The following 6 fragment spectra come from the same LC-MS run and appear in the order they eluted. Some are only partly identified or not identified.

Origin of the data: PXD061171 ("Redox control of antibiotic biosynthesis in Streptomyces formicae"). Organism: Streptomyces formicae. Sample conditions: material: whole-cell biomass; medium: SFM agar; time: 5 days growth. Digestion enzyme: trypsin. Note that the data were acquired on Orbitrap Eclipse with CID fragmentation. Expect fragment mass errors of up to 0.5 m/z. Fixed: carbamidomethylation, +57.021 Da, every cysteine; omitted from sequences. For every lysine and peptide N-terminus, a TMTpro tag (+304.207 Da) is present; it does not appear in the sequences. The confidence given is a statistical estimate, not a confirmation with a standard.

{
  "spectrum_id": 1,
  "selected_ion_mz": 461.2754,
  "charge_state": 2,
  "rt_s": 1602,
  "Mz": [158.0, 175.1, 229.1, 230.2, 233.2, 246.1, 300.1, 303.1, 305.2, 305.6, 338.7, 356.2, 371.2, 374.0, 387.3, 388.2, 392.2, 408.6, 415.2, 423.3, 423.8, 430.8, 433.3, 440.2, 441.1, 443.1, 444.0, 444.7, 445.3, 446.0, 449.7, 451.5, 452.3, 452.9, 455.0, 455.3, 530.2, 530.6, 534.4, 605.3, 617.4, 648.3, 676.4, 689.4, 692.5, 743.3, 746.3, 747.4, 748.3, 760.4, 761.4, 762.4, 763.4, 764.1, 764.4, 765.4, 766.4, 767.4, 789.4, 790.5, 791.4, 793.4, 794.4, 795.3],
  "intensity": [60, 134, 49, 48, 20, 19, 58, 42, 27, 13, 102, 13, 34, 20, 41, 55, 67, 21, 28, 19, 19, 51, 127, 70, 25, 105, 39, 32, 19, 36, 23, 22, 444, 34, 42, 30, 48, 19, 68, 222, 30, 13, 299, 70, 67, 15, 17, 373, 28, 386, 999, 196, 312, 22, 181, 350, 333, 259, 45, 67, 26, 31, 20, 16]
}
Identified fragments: {"y1 +R": 175.1, "y2 +A": 246.1, "y4 +AA": 388.2, "b1 +S": 392.2, "b3 +AA": 534.4, "b4 +A": 605.3, "b5 +A": 676.4, "b6 +A": 747.4, "y2-NH3": 229.1, "y3-NH3": 300.1, "y4-NH3": 371.2, "b2-H2O": 445.3, "parent-H2O^2": 452.3, "b6+i": 748.3}
Interpretation: SAAAAAR, fairly high, 90%

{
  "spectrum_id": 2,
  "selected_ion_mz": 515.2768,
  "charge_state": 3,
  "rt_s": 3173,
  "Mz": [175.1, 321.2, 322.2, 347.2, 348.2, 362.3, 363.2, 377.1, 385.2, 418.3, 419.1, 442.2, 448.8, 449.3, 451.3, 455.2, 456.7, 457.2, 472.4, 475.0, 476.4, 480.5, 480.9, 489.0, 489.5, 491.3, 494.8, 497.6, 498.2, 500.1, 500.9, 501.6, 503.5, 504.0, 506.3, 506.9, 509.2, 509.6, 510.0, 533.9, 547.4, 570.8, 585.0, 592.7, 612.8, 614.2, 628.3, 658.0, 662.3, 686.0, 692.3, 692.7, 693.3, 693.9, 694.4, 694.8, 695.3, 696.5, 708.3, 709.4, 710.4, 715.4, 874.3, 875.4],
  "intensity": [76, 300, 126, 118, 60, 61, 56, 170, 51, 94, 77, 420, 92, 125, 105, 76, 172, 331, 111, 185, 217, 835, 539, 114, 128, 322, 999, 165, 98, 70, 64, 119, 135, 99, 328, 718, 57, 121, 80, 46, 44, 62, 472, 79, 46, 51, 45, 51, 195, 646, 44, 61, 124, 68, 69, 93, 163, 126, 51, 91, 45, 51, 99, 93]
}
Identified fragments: nothing assigned
Interpretation: no reliable match

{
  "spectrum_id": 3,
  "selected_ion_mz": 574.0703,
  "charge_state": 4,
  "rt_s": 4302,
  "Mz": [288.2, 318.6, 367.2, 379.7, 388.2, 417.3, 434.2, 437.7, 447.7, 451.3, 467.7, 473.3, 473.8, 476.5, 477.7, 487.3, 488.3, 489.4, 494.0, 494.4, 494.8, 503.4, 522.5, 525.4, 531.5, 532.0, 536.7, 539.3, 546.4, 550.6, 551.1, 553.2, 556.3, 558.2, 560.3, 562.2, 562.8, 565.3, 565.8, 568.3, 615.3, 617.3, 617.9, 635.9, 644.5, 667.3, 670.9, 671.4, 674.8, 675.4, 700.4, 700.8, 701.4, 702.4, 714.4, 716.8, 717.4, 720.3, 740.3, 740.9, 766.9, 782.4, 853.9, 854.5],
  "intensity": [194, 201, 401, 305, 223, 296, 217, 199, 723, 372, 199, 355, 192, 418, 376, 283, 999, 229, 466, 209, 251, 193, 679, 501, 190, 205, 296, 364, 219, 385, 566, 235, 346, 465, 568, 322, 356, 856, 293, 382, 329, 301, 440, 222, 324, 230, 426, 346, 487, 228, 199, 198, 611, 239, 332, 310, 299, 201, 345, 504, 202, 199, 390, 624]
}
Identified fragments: nothing assigned
Interpretation: no reliable match

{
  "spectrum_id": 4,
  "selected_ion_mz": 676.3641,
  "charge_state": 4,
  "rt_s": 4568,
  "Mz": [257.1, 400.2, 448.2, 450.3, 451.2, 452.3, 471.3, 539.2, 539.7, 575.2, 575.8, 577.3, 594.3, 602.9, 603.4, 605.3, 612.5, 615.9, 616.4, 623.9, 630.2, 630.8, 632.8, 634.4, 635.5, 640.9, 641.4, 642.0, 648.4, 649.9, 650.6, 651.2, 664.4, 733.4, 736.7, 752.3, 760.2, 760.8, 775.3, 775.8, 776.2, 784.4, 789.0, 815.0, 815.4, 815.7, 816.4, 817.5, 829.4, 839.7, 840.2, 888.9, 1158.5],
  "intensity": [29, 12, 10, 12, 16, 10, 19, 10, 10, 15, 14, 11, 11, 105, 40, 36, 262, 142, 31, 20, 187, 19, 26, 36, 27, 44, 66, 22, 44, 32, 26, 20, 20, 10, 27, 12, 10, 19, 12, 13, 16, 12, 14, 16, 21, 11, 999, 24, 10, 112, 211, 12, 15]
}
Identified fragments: nothing assigned
Interpretation: unidentified

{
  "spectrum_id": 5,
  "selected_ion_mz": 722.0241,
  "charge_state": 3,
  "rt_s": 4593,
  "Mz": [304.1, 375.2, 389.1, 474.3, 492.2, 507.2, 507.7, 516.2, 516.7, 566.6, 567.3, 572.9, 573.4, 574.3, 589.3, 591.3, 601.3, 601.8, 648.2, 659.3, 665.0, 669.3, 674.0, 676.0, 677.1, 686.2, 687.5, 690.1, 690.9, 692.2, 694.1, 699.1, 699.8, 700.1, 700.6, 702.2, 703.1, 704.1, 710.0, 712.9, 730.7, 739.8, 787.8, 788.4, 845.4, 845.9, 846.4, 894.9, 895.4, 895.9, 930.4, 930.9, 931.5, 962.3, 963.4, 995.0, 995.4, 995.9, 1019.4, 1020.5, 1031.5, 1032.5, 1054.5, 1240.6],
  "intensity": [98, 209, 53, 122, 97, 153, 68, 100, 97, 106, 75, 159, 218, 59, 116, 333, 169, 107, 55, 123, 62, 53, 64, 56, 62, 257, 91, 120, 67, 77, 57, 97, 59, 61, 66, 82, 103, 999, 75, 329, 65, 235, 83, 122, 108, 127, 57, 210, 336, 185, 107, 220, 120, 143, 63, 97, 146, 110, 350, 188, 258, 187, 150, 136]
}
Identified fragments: nothing assigned
Interpretation: not identified

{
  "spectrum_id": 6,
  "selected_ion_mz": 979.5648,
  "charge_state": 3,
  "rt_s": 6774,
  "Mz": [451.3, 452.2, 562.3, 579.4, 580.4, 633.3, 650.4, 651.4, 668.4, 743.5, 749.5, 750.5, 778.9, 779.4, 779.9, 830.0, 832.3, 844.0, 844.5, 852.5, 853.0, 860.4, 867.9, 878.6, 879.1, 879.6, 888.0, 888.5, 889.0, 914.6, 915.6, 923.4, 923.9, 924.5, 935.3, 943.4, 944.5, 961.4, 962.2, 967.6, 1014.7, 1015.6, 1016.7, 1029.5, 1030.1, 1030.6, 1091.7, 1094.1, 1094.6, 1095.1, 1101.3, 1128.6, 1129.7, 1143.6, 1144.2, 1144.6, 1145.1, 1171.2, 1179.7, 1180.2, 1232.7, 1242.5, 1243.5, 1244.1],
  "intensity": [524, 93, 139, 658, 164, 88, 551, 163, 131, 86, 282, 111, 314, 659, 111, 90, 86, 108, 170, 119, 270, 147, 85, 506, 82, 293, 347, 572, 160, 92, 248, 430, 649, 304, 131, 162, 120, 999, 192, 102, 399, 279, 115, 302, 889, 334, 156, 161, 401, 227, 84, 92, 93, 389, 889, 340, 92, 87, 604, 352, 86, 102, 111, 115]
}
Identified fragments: nothing assigned
Interpretation: not identified